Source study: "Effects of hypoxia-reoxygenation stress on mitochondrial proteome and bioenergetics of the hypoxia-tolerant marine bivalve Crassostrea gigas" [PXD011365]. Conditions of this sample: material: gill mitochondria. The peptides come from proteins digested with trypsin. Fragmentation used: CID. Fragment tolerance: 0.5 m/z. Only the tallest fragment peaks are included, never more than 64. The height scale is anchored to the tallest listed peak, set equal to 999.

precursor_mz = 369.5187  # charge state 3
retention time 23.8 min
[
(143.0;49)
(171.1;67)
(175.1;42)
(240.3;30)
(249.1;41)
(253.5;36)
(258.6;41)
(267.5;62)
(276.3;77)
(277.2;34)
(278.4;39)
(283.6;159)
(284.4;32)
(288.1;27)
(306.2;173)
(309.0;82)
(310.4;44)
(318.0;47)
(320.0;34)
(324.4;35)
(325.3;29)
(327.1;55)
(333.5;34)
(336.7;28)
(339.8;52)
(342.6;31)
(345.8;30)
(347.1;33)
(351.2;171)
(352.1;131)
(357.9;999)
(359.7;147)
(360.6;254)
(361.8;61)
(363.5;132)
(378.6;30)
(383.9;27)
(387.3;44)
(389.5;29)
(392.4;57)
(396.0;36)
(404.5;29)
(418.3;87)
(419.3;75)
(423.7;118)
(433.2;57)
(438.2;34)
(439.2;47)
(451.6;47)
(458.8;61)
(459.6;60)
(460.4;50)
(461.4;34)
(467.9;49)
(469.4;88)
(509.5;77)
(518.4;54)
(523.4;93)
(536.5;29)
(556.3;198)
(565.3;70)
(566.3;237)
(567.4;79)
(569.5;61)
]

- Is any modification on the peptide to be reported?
  Negative.

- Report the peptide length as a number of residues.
  The peptide is 9 residues long.

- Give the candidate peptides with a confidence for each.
  - ATHLQSYMR | confident

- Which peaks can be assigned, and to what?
  * 175.1 = y1
* 306.2 = y2
* 469.4 = y3
* 556.3 = y4